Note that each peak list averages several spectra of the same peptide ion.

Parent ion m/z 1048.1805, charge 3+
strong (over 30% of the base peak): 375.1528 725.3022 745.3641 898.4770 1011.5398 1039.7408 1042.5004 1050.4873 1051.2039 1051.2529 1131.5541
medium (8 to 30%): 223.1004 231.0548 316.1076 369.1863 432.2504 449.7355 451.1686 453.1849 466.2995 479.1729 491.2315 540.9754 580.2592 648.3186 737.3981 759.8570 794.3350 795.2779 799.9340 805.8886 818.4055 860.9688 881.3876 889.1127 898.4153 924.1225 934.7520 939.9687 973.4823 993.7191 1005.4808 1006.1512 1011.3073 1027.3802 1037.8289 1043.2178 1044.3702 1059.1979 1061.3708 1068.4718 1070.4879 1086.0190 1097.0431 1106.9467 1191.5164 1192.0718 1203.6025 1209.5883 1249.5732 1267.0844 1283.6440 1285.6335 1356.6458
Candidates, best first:
- EGEYVFGVAHIFASFNDTFIHITDLSGR (0.90)
Modified residues: none | Molecular formula: C145H208N36O43 | Monoisotopic mass: 3141.5196 Da | Share of listed intensity explained: 31% | Backbone bonds with an ion: 9 of 27 | Residues the ladder does not order: E1-E3, V5-F6, G7-V8, A9-S14, F15-F19, H21-I22, T23-D24, L25-R28
Interpreted peaks: 316.11 [b3+], 432.25 [y4+], 449.74 [y8++], 451.17 [a4+], 479.17 [b4+], 648.32 [y6+], 725.30 [b6+], 745.36 [b14-H2O++], 818.41 [y14++], 881.39 [b8+], 898.48 [y8+], 1011.54 [y9+], 1042.50 [precursor-NH3+++], 1131.55 [y20++], 1209.59 [y22++], 1356.65 [y12-H2O+]

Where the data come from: Organism(s): Zea mays. Fragmented using CID.